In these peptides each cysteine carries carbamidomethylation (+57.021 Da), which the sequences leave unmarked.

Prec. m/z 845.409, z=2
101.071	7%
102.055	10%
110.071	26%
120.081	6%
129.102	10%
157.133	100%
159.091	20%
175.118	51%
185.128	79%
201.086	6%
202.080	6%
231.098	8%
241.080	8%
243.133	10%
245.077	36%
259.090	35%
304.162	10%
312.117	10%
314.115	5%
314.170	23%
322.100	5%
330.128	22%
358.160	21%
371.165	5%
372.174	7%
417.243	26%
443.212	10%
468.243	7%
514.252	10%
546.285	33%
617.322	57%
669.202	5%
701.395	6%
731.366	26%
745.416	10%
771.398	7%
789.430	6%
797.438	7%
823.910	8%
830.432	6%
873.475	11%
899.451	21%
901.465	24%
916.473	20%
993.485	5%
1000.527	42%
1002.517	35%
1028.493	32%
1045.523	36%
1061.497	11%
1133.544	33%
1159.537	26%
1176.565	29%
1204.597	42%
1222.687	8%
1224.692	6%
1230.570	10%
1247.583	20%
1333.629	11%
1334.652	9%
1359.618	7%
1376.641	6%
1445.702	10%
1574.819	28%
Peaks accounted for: a(2) = 157.133; b(2) = 185.128; y(5) = 617.322; y(1) = 175.118; y(8) = 1045.523; internal EE = 259.090; y(4) = 546.285; y(8)-NH3 = 1028.493; y(9) = 1176.565; y(9)-NH3 = 1159.537; y(3) = 417.243; b(3) = 314.170; internal EEA = 330.128; y(7)-NH3 = 899.451; y(7) = 916.473; internal EEA-H2O = 312.117; internal LE = 243.133; imm. E = 102.055; y(10)-NH3 = 1230.570; y(2) = 304.162; b(5) = 514.252; b(4) = 443.212; internal EE-CO = 231.098; internal EE-H2O = 241.080; y(11)-NH3 = 1359.618; internal LEE = 372.174; y(6)-NH3 = 771.398; imm. Q = 101.071; y(11) = 1376.641; internal EA = 201.086
Top hit: ALEEAMEQK(carb)AELER
Conf.: 0.85
Modified residues: carbamylation on K9; Monoisotopic mass: 1688.8039 Da; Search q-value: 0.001; From protein: Myosin-9 (MYH9, P35579); Residues: 1484-1497; Organism: Homo sapiens; Measured neutral mass: 1688.803 Da

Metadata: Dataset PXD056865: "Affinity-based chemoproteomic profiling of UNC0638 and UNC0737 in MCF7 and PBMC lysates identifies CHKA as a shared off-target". The sample analysed here came from Homo sapiens. The sample: strain: peripheral blood mononuclear cells; material: whole cell lysate; extract: affinity pull-down on immobilised UNC0965 (biotinylated UNC0638). The proteins were cleaved with trypsin. The peptides were measured on Q Exactive. The software merged each recognised isotope cluster into one peak at charge 1.